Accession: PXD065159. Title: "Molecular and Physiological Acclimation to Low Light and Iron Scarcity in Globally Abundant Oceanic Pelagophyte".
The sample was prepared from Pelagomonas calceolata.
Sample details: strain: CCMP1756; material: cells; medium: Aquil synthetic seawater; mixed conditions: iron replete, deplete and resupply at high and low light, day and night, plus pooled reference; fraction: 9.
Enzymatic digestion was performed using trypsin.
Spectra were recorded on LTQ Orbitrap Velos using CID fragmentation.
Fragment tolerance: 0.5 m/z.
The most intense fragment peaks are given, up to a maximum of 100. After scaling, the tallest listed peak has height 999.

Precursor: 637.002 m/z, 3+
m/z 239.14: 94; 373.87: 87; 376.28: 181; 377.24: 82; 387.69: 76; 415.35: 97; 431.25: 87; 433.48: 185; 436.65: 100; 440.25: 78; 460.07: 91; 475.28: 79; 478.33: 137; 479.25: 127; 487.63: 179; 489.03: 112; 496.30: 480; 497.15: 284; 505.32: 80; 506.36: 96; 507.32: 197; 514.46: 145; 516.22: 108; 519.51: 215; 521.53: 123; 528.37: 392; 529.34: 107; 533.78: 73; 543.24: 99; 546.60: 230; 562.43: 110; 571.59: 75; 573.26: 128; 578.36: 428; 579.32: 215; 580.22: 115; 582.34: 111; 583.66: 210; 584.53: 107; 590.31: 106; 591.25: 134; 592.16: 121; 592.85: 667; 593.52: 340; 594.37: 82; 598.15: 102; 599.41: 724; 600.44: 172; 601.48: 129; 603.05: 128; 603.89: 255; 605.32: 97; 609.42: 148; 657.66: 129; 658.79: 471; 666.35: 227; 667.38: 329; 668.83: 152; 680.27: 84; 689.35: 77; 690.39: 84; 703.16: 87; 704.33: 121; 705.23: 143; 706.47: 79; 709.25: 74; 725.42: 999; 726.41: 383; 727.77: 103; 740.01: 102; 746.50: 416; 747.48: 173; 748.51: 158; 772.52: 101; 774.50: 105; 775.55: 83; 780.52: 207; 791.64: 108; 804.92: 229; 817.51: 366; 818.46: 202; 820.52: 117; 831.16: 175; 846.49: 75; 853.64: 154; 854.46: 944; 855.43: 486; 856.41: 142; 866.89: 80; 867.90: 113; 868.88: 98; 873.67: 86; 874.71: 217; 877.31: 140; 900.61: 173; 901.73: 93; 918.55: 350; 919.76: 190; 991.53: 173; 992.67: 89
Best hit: (tmt)-NALAFATHEFFQQR - near certain, 99%
Explained intensity: 44%; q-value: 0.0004; Protein match: asparagine--tRNA ligase (PECAL_2P32310, A0A8J2SLQ1); Position in protein: 416-429; Neutral mass: 1907.984 Da; Residues whose order the peaks leave open: N1-A2, L3-A4, Q12-R14
Ion assignments: 415.35 (b2); 431.25 (y3); 496.30 (y7++); 528.37 (b3 or b8++); 578.36 (y4); 579.32 (y4 M+1); 582.34 (y9++ or b4-NH3); 592.85 (b9++); 599.41 (b4); 600.44 (b4 M+1); 666.35 (b10++); 725.42 (y5); 726.41 (y5 M+1); 740.01 (b11++); 746.50 (b5); 747.48 (b5 M+1); 817.51 (b6); 818.46 (b6 M+1); 854.46 (y6); 855.43 (y6 M+1); 918.55 (b7); 991.53 (y7); 992.67 (y7 M+1)